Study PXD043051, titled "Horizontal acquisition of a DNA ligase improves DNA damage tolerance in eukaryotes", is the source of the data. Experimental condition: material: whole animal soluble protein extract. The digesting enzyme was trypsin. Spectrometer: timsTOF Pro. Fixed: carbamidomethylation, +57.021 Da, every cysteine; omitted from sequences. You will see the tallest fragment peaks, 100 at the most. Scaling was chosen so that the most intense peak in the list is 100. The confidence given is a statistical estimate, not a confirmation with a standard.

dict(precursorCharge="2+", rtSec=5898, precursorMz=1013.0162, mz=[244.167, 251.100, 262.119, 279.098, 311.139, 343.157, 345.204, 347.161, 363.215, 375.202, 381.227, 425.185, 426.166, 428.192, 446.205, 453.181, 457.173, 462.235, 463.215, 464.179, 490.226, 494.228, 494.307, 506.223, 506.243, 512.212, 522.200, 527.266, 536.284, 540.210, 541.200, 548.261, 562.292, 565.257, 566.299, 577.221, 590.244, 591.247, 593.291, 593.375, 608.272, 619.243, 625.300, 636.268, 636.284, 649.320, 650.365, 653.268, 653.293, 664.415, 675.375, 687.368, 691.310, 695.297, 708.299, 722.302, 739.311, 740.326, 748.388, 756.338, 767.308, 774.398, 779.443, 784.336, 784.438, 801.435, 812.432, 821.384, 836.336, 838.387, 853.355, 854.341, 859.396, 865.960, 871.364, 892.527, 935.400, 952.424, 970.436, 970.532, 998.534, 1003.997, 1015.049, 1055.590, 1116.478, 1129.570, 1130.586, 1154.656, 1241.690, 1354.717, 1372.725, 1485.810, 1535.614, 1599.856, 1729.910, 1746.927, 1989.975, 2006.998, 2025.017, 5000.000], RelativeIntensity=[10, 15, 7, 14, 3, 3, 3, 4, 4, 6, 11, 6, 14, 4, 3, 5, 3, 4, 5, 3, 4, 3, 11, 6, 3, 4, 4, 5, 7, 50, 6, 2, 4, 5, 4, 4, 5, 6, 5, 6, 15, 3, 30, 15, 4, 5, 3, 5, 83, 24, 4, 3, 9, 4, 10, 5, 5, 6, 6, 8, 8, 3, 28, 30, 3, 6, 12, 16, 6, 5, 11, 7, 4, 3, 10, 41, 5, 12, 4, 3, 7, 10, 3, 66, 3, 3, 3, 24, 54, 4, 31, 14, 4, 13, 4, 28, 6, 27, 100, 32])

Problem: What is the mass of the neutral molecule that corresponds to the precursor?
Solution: Mass (neutral) 2024.018 Da, computed as (m/z − 1.00728) × 2.

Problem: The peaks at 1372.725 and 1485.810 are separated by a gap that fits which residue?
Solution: Difference 113.085, in line with leucine or isoleucine (L/I) (residue mass 113.084).

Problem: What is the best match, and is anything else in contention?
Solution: DYFNLMSVYLDAVLHPK
Confidence: 0.99

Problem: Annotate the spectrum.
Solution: 2025.017 parent, 653.293 b5, 1055.590 y9, 1241.690 y11, 540.210 b4, 892.527 y8, 1372.725 y12, 784.336 b6, 625.300 a5, 1746.927 y15, 779.443 y7, 1154.656 y10, 664.415 y6, 251.100 a2, 636.268 b5-NH3, 279.098 b2, 426.166 b3, 1485.810 y13, 1599.856 y14, 952.424 b8-H2O, 853.355 b7-H2O, 494.307 y4, 381.227 y3, 244.167 y2, 1003.997 parent-H2O++, 871.364 b7, 767.308 b6-NH3, 756.338 a6, 854.341 b7-NH3, 262.119 internal FN, 375.202 internal FNL, 425.185 internal YFN, 593.375 y5, 463.215 internal YLDA, 970.436 b8, 512.212 a4, 1354.717 y12-H2O, 522.200 b4-H2O, 1729.910 y15-NH3, 363.215 y3-H2O, 311.139 internal YF, 446.205 internal NLMS, 506.243 internal FNLM, 1116.478 b9-NH3

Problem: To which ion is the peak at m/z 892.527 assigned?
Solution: mz=892.527; ion=y8; description=the last 8 residues (LDAVLHPK), charge 1+

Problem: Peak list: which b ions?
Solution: b2, b3, b4, b5, b6, b7 and b8.

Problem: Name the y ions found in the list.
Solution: y2, y3, y4, y5, y6, y7, y8, y9, y10, y11, y12, y13, y14 and y15.

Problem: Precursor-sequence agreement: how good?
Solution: Expected m/z 1013.0111; deviation +5.0 ppm.